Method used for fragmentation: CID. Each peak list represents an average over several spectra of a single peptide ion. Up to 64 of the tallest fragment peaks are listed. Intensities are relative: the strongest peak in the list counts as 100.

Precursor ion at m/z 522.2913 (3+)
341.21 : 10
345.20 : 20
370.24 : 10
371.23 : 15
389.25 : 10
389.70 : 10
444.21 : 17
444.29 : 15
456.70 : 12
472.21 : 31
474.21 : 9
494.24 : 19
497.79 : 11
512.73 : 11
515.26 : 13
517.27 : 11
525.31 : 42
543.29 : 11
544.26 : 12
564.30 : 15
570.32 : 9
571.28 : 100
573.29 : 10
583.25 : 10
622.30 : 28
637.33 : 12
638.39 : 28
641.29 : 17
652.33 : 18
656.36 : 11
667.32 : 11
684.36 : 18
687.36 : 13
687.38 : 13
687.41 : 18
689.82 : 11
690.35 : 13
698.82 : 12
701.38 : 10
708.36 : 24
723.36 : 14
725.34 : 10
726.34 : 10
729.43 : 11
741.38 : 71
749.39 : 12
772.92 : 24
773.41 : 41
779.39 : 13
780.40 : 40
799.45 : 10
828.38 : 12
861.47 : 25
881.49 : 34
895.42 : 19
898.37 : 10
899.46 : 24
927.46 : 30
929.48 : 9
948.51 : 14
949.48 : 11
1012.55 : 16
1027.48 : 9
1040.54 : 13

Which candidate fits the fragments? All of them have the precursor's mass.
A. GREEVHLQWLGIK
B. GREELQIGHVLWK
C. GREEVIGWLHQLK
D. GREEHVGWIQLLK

Answer: C
How many b and y ions match? 5 for A, 1 for B, 10 for C and 2 for D.

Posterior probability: 99%
Ion assignments: y4+ (525.31), y5+ (638.39), y7+ (881.49), y8++ (497.79), b4+ (472.21), b5+ (571.28), b6+ (684.36), b7+ (741.38), b8+ (927.46), b9+ (1040.54), y3-H2O+ (370.24), y3-NH3+ (371.23), b7-H2O+ (723.36), a4+ (444.21), a6+ (656.36), a8+ (899.46), a9+ (1012.55), internal GWLH (494.24)